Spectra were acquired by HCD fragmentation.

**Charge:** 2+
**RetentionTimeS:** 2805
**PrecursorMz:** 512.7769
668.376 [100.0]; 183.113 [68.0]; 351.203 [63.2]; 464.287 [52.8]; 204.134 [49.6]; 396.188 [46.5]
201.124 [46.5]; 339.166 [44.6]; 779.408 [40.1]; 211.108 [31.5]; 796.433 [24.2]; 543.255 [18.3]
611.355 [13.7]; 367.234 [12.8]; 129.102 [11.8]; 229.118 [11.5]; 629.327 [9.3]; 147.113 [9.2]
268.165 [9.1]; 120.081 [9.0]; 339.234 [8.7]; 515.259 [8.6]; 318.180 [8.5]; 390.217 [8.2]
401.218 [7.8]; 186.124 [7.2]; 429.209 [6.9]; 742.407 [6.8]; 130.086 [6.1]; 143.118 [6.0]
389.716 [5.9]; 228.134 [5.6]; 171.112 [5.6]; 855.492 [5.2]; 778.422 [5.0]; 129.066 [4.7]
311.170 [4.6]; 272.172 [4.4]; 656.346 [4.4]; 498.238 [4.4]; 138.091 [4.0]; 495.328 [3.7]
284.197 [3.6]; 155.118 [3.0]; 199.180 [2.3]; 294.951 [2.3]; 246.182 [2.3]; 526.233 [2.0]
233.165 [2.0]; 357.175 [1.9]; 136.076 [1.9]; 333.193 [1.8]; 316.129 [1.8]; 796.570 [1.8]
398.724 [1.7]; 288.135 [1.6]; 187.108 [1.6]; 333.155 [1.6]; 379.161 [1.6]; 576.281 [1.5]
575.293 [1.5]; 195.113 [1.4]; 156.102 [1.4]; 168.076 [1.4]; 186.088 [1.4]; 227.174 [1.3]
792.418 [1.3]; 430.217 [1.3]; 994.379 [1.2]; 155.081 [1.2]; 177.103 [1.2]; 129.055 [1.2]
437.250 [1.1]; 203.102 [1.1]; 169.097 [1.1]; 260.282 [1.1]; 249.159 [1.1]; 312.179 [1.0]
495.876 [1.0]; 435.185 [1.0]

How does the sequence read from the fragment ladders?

The precursor's neutral mass is 1023.539 Da, given m/z 512.7769 and charge 2+.

Take water plus a proton (19.018) as the start and read the y series from the C-terminus:
y1 147.113: +128.095 = K
y2 204.134: +57.021 = G
y3 351.203: +147.069 = F
y4 464.287: +113.084 = L/I
y5 611.355: +147.068 = F
y6 668.376: +57.021 = G
y7 796.433: +128.057 = Q
MH+ exceeds the last y ion by 228.11, corresponding to a mass that would fit D + L/I, or E + V

b ladder as read from the N-terminus, with a proton (1.007) as the base:
b2 229.118: +228.111 = a mass that would fit D + L/I, or E + V, or M + P
b3 357.175: +128.057 = Q

Combined: [gap 228.111]QGFLFGK. These steps give only the mass of each gap. L = Leu or Ile.

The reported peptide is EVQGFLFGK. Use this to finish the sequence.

Gap 228.111 -> EV (228.111)
Its calculated mass is 1023.539 Da, and the precursor gives 1023.539.

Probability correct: 0.99
Fragment annotation: y1 at 147.113, y2 at 204.134, y3 at 351.203, y4 at 464.287, y5 at 611.355, y6 at 668.376, y7 at 796.433, y7++ at 398.724, b2 at 229.118, b3 at 357.175, y1-H2O at 129.102, y1-NH3 at 130.086, y2-H2O at 186.124, y2-NH3 at 187.108, y3-H2O at 333.193, y7-NH3 at 779.408, b2-H2O at 211.108, b3-H2O at 339.166, b4-H2O at 396.188, b5-H2O at 543.255, b6-H2O at 656.346, a2 at 201.124, QG internal at 186.088, VQ internal at 228.134, GFL internal at 318.180, QGF internal at 333.155, imm(F) at 120.081